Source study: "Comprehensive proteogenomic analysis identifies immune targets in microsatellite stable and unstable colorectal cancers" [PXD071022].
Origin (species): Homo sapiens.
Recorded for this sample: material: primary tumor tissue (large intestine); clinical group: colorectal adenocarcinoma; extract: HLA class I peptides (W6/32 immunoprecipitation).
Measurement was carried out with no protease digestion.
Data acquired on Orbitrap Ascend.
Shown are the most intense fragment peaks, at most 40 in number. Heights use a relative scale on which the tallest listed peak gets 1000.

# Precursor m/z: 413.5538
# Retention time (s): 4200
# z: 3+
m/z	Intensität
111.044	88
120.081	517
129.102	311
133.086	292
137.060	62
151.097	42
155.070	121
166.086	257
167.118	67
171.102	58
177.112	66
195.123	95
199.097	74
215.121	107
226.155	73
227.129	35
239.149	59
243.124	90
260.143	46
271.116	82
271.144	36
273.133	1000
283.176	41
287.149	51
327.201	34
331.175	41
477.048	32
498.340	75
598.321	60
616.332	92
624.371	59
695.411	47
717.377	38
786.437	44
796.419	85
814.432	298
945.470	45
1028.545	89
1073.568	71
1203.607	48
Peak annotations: y1 166.09 | b2 260.14 | b5 616.33 | b9 1073.57 | b5-H2O 598.32 | immonium F 120.08
ID: KMPKMKMPTF
How sure: 90%
Also possible: nothing close
Modifications: none | Precursor error: +0.8 ppm | Backbone bonds with an ion: 3 of 9 | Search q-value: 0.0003 | Source protein: Neuroblast differentiation-associated protein AHNAK (AHNAK, Q09666) | Protein's organism: Homo sapiens | Precursor neutral mass: 1237.640 Da | Stretches of unproven order: K1-M2, P3-M5, K6-T9